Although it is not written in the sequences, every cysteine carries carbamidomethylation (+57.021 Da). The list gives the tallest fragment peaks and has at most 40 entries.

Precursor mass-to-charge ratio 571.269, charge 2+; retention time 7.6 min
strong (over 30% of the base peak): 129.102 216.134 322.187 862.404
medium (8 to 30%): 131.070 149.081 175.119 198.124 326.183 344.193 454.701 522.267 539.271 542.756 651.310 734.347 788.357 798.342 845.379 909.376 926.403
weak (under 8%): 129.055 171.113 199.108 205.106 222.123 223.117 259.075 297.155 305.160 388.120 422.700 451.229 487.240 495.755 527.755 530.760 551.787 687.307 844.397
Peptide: SKQM[+15.9949]EAEFR
How sure: 99%
Modified residues: oxidation on M4 | Elemental formula: C47H76N14O17S | Monoisotopic mass: 1140.5234 Da | Backbone bonds with an ion: 8 of 8 | Protein: Endoribonuclease Dicer (Dicer1, Q8R418) | Position in protein: 491-499 | Species: Mus musculus | Measured neutral mass: 1140.523 Da
Marked peaks: y1 = 175.119, y2 = 322.187, y3 = 451.229, y4 = 522.267, y5 = 651.310, y6 = 798.342, y7 = 926.403, y8 2+ = 527.755, b2 = 216.134, b3 = 344.193, y2-NH3 = 305.160, y6-CH4SO = 734.347, y7-CH4SO = 862.404, y7-NH3 = 909.376, y7-H2O 2+ = 454.701, y8-CH4SO 2+ = 495.755, b2-H2O = 198.124, b2-NH3 = 199.108, b3-H2O = 326.183, prec-CH4SO 2+ = 539.271

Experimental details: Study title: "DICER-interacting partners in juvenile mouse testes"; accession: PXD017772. Source species: Mus musculus. Recorded for this sample: material: testis lysate; time: 17-18 days postpartum; treatment: anti-DICER immunoprecipitation; extract: immunoprecipitate, on-bead trypsin digest. Enzyme: trypsin. The peptide ions were fragmented by HCD; the mass spectrometer was Q Exactive HF-X.